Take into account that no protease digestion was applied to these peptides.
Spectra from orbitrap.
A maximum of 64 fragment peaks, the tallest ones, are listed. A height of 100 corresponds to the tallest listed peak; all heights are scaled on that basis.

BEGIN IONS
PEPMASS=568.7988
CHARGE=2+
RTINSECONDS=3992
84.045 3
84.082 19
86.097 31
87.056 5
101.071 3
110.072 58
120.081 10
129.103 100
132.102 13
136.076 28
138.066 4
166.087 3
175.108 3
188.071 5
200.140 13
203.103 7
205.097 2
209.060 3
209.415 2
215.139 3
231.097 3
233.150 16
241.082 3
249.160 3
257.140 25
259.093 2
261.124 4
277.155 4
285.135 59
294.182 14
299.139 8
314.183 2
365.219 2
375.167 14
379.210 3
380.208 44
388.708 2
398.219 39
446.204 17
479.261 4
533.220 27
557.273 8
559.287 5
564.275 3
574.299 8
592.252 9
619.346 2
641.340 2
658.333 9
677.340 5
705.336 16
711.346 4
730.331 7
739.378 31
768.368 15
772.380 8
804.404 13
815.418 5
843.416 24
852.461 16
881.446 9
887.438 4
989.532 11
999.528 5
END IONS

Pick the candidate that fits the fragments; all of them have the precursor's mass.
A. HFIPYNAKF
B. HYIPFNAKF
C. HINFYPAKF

Answer: A (HFIPYNAKF). Looking at matched b and y ions, we get 12 for A, 8 for B and 6 for C.

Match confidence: 0.99
Explained peaks:
84.082  imm K-17
86.097  imm L/I
87.056  imm N
110.072  imm H
120.081  imm F
136.076  imm Y
166.087  y1
200.140  int(AK)
257.140  a2
261.124  int(PY)
277.155  y2-17
285.135  b2
294.182  y2
314.183  int(NAK)
365.219  y3
375.167  int(PYN)
380.208  b3-18
398.219  b3
446.204  int(PYNA)
479.261  y4
574.299  int(PYNAK)
658.333  b5
739.378  y6
772.380  b6
815.418  a7
843.416  b7
852.461  y7
999.528  y8